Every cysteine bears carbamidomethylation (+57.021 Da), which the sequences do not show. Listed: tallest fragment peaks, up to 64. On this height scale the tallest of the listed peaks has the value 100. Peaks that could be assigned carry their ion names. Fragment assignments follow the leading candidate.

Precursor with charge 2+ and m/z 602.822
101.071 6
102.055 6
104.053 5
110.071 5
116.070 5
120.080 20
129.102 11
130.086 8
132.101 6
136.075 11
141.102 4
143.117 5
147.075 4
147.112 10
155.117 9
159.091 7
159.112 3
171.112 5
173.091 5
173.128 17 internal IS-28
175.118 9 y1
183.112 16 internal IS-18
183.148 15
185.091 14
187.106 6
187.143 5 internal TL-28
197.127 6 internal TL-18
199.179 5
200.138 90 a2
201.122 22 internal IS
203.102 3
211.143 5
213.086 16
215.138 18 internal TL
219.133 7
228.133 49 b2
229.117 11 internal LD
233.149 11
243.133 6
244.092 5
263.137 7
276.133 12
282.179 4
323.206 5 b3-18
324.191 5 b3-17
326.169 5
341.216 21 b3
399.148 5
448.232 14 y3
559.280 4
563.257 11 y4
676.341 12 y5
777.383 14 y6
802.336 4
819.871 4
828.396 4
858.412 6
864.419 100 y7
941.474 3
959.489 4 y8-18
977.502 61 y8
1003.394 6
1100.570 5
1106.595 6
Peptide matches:
- NLISTLDCLR (99%)
Intensity explained: 62%; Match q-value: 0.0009; Source protein: Transducin-like enhancer protein 1 isoform X1 (LOC116290564, A0A6P8HCW6); Protein positions: 522-531; Neutral mass: 1203.629 Da; Residues the ladder does not order: N1-L2, C8-L9

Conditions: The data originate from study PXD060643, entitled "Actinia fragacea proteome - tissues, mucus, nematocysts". In terms of species, the sample is from Actinia fragacea. Sample conditions: extract: SDT buffer protein extract, trypsin digest. The proteins underwent trypsin digestion. Source instrument: Q Exactive HF.